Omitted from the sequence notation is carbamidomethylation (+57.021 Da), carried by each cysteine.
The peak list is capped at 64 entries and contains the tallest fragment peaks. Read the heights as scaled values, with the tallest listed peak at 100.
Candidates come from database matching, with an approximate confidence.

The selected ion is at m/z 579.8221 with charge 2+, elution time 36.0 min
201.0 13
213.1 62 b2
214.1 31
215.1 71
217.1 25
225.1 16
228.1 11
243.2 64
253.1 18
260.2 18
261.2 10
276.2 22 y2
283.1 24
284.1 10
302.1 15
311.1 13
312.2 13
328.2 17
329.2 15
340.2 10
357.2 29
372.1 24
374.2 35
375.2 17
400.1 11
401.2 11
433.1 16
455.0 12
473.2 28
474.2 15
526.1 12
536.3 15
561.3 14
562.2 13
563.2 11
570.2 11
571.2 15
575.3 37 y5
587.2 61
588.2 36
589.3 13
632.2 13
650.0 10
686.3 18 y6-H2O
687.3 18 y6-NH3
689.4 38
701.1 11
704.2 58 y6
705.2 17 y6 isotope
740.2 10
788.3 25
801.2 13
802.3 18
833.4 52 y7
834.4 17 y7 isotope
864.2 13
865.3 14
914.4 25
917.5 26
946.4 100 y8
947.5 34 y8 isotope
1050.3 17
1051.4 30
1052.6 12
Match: LVLEEGLETR (firm, 99%)
Modifications: none | Molecular formula: C50H87N13O18 | Monoisotopic mass: 1157.6292 Da | Precursor mass error: +0.4 ppm | Intensity explained: 29% | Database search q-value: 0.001 | Residues the ladder does not order: L1-V2, G6-E8, T9-R10

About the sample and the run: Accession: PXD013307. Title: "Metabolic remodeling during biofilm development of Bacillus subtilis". Source species: Bacillus subtilis subsp. subtilis NCIB 3610 = ATCC 6051 = DSM 10. Sample conditions: strain: NCIB 3610; material: pellicle biofilm cells; time: 28 h. Protease for the digest: trypsin. Spectra were acquired by HCD fragmentation. Fragment masses are of low resolution, good to about 0.5 m/z.